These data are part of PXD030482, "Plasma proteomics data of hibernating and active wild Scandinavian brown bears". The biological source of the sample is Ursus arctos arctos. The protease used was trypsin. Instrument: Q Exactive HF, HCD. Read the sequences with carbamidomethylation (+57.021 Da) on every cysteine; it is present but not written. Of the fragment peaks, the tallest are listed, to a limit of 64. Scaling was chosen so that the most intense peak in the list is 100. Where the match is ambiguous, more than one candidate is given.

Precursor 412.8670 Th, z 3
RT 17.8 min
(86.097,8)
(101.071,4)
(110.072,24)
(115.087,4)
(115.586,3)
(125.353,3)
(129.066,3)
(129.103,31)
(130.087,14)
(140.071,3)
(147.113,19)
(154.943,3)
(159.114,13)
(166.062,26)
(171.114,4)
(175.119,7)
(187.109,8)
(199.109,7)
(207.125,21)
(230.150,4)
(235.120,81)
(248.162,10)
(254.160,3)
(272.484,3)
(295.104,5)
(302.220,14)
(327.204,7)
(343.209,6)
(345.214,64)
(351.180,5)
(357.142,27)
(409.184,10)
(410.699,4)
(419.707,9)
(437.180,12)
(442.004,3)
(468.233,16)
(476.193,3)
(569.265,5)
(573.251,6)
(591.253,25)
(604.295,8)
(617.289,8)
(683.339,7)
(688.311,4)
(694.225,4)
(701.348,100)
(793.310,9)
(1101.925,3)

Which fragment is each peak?
701.348: y7
235.120: PH internal
345.214: y3
129.103: y1-H2O
357.142: PGSD internal
591.253: PHPGSD internal
110.072: immonium H
207.125: PH-CO internal
147.113: y1
468.233: y9²⁺
130.087: y1-NH3
159.114: a2
437.180: SDPH internal
248.162: y2
419.707: y8²⁺
604.295: y6
187.109: b2
199.109: PT internal
683.339: y7-H2O
327.204: y3-H2O
351.180: y7²⁺
569.265: y11²⁺
410.699: y8-H2O²⁺
230.150: y2-H2O
171.114: PT-CO internal

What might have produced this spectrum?
VSDPHPGSDPTK (99%)

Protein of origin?
Inter-alpha-trypsin inhibitor heavy chain C-terminal domain-containing protein (A0A452RAF2, Ursus americanus), residues 182 to 193; the same sequence is also encoded elsewhere (other genes: 1).

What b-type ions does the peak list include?
b2.

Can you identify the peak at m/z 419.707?
At m/z 419.707 the ion is y8²⁺, which denotes the last 8 residues (HPGSDPTK), charge 2+.